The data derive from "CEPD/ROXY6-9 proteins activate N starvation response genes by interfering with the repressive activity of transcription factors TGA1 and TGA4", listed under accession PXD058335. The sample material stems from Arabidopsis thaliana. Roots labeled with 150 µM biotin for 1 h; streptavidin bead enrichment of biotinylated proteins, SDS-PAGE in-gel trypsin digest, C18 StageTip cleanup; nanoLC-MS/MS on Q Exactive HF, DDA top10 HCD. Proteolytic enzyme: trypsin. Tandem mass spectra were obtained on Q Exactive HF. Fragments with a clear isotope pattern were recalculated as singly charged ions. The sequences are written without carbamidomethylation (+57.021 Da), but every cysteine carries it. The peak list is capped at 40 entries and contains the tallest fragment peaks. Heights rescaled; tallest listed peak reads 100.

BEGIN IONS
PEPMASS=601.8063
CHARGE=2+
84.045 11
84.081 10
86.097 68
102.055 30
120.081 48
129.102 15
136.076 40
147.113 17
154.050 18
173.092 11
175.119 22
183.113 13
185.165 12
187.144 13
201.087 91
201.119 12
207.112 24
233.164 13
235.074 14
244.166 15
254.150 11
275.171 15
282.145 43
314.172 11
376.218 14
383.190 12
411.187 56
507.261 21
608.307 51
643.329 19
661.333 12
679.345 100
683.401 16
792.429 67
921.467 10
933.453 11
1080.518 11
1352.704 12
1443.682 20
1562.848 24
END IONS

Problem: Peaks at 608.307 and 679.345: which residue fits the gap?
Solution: Spacing 71.038 -> alanine (A), residue mass 71.037.

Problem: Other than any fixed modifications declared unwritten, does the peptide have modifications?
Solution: Yes, it carries cyclisation to pyroglutamate on the N-terminus.

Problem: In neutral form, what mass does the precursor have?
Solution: 1201.598 Da = 2 × (m/z − 1.00728).

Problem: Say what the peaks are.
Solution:
* 147.113 = y1 +K
* 275.171 = y3 +GA
* 376.218 = y4 +T
* 507.261 = y5 +M
* 608.307 = y6 +T
* 679.345 = y7 +A
* 792.429 = y8 +L
* 921.467 = y9 +E
* 282.145 = b3 +[Gln->pyro-Glu]-QVA
* 411.187 = b4 +E
* 129.102 = y1-H2O
* 661.333 = y7-H2O
* 84.045 = a1
* 183.113 = a2
* 254.150 = a3
* 383.190 = a4
* 173.092 = internal-AT
* 201.087 = internal-AE
* 314.172 = internal-AEL
* 84.081 = immonium K-NH3
* 86.097 = immonium L/I
* 102.055 = immonium E

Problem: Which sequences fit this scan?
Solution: [Gln->pyro-Glu]-QVAELATMTGAK - firm, 99%

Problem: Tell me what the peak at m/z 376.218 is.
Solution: Ion y4 is the peak at m/z 376.218: the last 4 residues (TGAK), charge 1+.

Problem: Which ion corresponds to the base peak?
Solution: Ion: y7. m/z: 679.345. Corresponds to the last 7 residues (ATMTGAK), charge 1+.